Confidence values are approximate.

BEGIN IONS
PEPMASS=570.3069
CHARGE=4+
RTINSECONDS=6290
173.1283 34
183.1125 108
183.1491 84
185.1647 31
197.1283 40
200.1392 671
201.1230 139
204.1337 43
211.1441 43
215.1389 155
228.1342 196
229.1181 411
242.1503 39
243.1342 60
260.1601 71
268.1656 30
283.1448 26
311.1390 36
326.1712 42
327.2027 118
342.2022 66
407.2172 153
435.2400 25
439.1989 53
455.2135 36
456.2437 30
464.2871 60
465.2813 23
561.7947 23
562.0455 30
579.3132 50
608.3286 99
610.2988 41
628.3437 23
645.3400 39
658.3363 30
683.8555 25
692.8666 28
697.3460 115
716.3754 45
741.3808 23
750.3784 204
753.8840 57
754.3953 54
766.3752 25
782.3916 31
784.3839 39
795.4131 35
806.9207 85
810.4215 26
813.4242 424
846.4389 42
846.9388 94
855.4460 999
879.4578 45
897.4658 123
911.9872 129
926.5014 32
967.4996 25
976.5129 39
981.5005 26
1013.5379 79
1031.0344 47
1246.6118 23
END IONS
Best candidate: NLVEIPIDENKSIPHDFIGK, probability 99%
Elemental formula: C103H164N26O32
Monoisotopic mass: 2277.2005 Da
Precursor mass error: -0.9 ppm
Explained intensity: 82%
Bonds covered: 16 of 19
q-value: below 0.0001
Protein: Small ribosomal subunit protein uS5 (rpsE, C0CVH0)
Species: [Clostridium] asparagiforme
Observed mass: 2277.198 Da
Fragment matches: 204.13 (y2), 464.29 (y4), 579.31 (y5), 716.38 (y6), 813.42 (y7), 407.22 (y7²⁺), 926.50 (y8), 1013.54 (y9), 628.34 (y11²⁺), 692.87 (y12²⁺), 750.38 (y13²⁺), 806.92 (y14²⁺), 855.45 (y15²⁺), 911.99 (y16²⁺), 608.33 (y16³⁺), 976.51 (y17²⁺), 228.13 (b2), 327.20 (b3), 456.24 (b4), 981.50 (b17²⁺), 795.41 (y7-H2O), 683.86 (y12-H2O²⁺), 846.44 (y15-H2O²⁺), 846.94 (y15-NH3²⁺), 967.50 (y17-H2O²⁺), 200.14 (a2), 173.13 (internal-SI-CO), 183.11 (internal-SI-H2O), 183.15 (internal-IP-CO), 201.12 (internal-SI), 211.14 (internal-IP), 215.14 (internal-EI-CO), 229.12 (internal-VE), 243.13 (internal-EI), 326.17 (internal-PID), 342.20 (internal-LVE), 455.21 (internal-PIDE), 610.30 (internal-PHDFI)

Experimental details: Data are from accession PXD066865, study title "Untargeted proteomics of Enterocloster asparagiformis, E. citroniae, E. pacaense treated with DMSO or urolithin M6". Cleaved with trypsin. Instrument for these spectra: Orbitrap Fusion.